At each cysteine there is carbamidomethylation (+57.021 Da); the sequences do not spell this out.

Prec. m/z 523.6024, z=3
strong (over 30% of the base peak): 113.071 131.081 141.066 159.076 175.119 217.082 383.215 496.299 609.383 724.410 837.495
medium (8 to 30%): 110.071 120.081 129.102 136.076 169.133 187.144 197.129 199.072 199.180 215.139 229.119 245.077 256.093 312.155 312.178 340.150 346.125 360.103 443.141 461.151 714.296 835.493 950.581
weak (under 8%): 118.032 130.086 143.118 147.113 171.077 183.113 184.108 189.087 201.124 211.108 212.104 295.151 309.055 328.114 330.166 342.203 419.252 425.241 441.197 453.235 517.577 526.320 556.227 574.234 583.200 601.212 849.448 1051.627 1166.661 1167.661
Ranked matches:
#1 GTDEDTIIDIIAHR (0.99)
Mods: none
Elemental formula: C66H109N19O25
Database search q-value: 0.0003
Species: Bos taurus
Measured neutral mass: 1567.785 Da
Residues the ladder does not order: G1-T2, D3-E4
Explained peaks: 110.07: imm. H; 131.08: a2; 141.07: b2-H2O; 159.08: b2; 175.12: y1; 187.14: int. TI-CO; 189.09: int. TD-CO; 197.13: int. TI-H2O; 199.07: int. TD-H2O; 201.12: int. ID-CO; 215.14: int. TI; 217.08: int. TD; 229.12: int. ID; 245.08: int. DE; 256.09: b3-H2O; 295.15: y2-NH3; 312.16: int. DTI-H2O; 312.18: y2; 328.11: int. TDE-H2O; 330.17: int. DTI; 342.20: int. IID; 346.13: int. TDE; 360.10: int. DED; 383.22: y3; 419.25: y7++; 461.15: int. TDED; 496.30: y4; 526.32: y9++; 601.21: b6-H2O; 609.38: y5; 714.30: b7-H2O; 724.41: y6; 837.50: y7; 950.58: y8; 1051.63: y9; 1166.66: y10; 1167.66: y10 iso1

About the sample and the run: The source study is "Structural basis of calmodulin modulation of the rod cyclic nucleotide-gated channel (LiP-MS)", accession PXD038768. The specimen is from Bos taurus. Recorded for this sample: material: rod outer segment membranes. Proteolysis: trypsin. The instrument in this experiment was Orbitrap Exploris 480; ions were fragmented by HCD.